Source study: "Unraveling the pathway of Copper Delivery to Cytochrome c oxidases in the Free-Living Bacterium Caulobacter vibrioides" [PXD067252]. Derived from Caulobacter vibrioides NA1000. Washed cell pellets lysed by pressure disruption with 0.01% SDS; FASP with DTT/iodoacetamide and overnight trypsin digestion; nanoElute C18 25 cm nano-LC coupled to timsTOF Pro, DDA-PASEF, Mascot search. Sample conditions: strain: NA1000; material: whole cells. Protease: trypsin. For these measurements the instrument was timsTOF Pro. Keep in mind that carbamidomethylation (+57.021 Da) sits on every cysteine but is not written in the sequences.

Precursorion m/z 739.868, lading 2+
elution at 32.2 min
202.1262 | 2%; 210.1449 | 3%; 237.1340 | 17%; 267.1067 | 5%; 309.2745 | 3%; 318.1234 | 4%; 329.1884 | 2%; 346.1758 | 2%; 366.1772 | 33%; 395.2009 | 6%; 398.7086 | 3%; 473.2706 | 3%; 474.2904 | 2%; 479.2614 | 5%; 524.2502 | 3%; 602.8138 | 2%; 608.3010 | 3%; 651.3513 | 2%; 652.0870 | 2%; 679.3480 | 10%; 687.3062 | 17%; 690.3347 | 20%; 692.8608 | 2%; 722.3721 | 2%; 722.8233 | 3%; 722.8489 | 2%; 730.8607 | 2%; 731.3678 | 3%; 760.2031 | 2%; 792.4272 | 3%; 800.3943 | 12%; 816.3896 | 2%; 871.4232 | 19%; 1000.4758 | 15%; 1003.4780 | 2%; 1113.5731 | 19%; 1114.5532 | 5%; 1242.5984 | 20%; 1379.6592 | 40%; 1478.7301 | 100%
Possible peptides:
  VHELEAIYEYGR (confidence 0.99)
From protein: Glutamine synthetase (glnA3, A0A0H3CCN7) | Residues: 42-53 | Order not fixed by the main ion series: Y10-R12
What each peak is: b2 (237.13); int HE (267.11); b3 (366.18); y3 (395.20); b4 (479.26); y4 (524.25); b5 (608.30); b6 (679.35); y5 (687.31); y11(2+) (690.33); precursor-18(2+) (730.86); precursor-18(2+) isotope (731.37); b7 (792.43); y6 (800.39); y7 (871.42); y8 (1000.48); y9 (1113.57); y10 (1242.60); y11 (1379.66); precursor (1478.73)